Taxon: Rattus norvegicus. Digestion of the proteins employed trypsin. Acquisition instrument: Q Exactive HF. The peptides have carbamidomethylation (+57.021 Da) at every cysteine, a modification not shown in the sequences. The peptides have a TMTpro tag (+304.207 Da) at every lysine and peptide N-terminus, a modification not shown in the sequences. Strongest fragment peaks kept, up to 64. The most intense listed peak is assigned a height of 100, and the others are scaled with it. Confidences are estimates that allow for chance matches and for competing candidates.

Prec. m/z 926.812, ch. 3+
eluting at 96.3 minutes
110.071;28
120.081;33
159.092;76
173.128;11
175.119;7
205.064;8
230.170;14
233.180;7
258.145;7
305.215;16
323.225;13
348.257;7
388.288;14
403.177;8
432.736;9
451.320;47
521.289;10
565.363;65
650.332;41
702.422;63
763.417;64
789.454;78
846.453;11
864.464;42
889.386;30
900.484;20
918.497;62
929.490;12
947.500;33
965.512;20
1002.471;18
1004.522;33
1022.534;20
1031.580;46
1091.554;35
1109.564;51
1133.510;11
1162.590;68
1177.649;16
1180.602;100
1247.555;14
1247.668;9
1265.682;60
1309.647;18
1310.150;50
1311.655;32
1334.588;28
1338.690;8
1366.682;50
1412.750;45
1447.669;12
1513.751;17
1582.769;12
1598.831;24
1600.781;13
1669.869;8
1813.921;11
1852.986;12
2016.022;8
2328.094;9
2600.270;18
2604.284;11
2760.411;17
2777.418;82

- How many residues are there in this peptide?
  Length: 19 residues.

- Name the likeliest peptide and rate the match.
  SEEITTGSAWFSFLESHNK - 0.99

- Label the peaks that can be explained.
    110.07 Imm-H
  120.08 Imm-F
  159.09 Imm-W
  305.22 whole tag
  451.32 y1
  521.29 b2
  565.36 y2
  650.33 b3
  702.42 y3
  763.42 b4
  789.45 y4
  846.45 b5-H2O
  864.46 b5
  900.48 y5-H2O
  918.50 y5
  947.50 b6-H2O
  965.51 b6
  1004.52 b7-H2O
  1022.53 b7
  1031.58 y6
  1091.55 b8-H2O
  1109.56 b8
  1162.59 b9-H2O
  1180.60 b9
  1247.67 y8-H2O
  1265.68 y8
  1338.69 a10
  1366.68 b10
  1412.75 y9
  1513.75 b11
  1582.77 b12-H2O
  1598.83 y10
  1600.78 b12
  1669.87 y11
  1813.92 y13
  2016.02 y15
  2328.09 b18

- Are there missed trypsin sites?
  Count: 0.

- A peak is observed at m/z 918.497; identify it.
  m/z 918.497 is labelled y5, which refers to the last 5 residues (ESHNK), charge 1+.